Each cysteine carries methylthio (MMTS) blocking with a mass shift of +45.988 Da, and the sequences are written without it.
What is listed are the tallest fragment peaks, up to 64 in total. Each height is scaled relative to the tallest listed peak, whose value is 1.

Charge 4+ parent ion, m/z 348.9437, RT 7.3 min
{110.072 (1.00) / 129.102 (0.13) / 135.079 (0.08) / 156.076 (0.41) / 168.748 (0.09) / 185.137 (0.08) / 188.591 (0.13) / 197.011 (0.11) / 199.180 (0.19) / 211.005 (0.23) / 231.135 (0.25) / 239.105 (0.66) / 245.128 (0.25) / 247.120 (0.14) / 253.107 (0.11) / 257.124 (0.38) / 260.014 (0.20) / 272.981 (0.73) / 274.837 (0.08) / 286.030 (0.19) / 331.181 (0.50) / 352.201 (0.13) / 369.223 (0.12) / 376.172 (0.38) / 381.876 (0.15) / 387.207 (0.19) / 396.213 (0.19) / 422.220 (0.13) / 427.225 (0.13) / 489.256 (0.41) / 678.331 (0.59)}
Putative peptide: LHTHLIGNIHTH (99%)
Chemical formula: C62H97N21O16
Mass error: +2.5 ppm
Bonds covered: 7 of 11
Source protein: Diamine oxidase [copper-containing] (AOC1, P19801)
Position in protein: 501-512
Species: Homo sapiens
Cleavage: one end was not made by the enzyme
Order not shown by the fragments: H2-T3, G7-H10
Fragment matches: [(156.076, "y1"), (257.124, "y2"), (678.331, "y6"), (396.213, "y7²⁺"), (427.225, "y11³⁺"), (352.201, "b3"), (489.256, "b4"), (245.128, "b4²⁺"), (376.172, "y3-H2O"), (188.591, "y3-H2O²⁺"), (387.207, "y7-H2O²⁺"), (110.072, "immonium H")]

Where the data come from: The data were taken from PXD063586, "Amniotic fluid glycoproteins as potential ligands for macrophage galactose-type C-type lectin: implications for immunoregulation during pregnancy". The sample was prepared from Homo sapiens. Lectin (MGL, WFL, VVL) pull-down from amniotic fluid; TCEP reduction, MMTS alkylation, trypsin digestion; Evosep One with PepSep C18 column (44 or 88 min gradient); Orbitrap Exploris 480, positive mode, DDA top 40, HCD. Protein cleavage by trypsin. The spectra were recorded on Orbitrap Exploris 480.